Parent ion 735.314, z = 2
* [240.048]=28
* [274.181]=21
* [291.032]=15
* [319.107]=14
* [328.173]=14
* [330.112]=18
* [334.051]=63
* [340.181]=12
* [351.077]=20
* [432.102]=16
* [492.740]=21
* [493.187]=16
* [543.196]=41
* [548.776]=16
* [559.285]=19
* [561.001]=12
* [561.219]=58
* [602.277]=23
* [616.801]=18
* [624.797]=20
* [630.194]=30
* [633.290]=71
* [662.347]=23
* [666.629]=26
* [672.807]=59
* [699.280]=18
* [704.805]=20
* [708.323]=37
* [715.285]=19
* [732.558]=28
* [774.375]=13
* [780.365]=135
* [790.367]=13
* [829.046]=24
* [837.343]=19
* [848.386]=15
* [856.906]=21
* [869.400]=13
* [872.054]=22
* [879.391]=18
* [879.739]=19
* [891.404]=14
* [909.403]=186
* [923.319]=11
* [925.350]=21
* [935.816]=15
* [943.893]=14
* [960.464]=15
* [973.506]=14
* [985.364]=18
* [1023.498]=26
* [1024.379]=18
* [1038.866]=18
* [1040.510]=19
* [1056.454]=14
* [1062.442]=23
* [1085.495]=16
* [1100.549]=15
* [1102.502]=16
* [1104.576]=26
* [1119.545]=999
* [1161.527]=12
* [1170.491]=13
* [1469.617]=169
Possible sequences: {"C[+119.0041]QPIEFDATGNR": "40%", "something unlisted": "60%"}
Peak assignments: y3-H2O at 328.173; b2-NH3 at 334.051; b2 at 351.077; b4-H2O at 543.196; b4 at 561.219; y6 at 633.290; y7 at 780.365; b6 at 837.343; y8-H2O at 891.404; y8 at 909.403; y10-NH3 at 1102.502; y10 at 1119.545; prec at 1469.617

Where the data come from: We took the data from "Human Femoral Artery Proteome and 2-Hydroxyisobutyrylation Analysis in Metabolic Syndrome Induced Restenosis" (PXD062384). Species: Homo sapiens. Digestion enzyme: trypsin. The instrument in this experiment was timsTOF Pro. The peak lists were processed by MaxQuant, which moves fragments of known charge to their 1+ m/z.